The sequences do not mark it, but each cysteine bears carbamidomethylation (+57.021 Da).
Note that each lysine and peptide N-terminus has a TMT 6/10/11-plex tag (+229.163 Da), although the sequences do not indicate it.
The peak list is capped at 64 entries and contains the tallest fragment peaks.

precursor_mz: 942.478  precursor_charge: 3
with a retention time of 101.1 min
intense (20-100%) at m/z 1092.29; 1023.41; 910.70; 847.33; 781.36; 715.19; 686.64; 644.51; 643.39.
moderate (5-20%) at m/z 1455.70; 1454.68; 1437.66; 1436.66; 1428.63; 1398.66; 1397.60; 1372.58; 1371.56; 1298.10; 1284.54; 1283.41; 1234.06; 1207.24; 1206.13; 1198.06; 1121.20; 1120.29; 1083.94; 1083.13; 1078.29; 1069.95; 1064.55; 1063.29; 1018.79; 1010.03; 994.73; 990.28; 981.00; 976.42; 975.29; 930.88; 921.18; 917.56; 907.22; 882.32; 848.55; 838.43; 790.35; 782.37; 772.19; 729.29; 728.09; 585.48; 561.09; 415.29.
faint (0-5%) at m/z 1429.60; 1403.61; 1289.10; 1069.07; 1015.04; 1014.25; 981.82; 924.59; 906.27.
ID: GQP(ox)GPVGPQGYNGP(ox)P(ox)GLQGFP(ox)GLQGR (confidence 70%)
Observed mass: 2824.412 Da
Peak identities: y6 = 643.39, y13++ = 686.64, b6 = 781.36, y20++ = 1023.41, b20++ = 1092.29, y6 13C = 644.51, y14++ = 715.19, y8 = 847.33, b6 13C = 782.37, b13 = 1454.68, b19++ = 1018.79, b13 13C = 1455.70, b13++ = 728.09, b12 = 1397.60, b7 = 838.43, b12 13C = 1398.66, b20-H2O++ = 1083.13, y15++ or y7-H2O = 772.19, y19++ = 994.73, y9 = 975.29, y24++ = 1206.13, y17++ = 882.32, b18++ = 990.28, y9 13C = 976.42, y13 = 1371.56, b18-H2O++ = 981.00, b13-NH3 = 1437.66, b13-H2O = 1436.66, b24++ = 1298.10, b23++ = 1234.06, y13 13C = 1372.58, y7 = 790.35, y14 = 1428.63, y14 13C = 1429.60

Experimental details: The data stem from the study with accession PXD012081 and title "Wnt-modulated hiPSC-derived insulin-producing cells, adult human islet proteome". The material is from Homo sapiens. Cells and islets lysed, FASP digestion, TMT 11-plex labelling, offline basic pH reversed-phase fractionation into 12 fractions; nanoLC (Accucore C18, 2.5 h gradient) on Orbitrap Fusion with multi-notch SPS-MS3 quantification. Proteins were proteolysed with trypsin. MS instrument: Orbitrap Fusion | fragmentation: CID. Fragment tolerance: 0.5 m/z.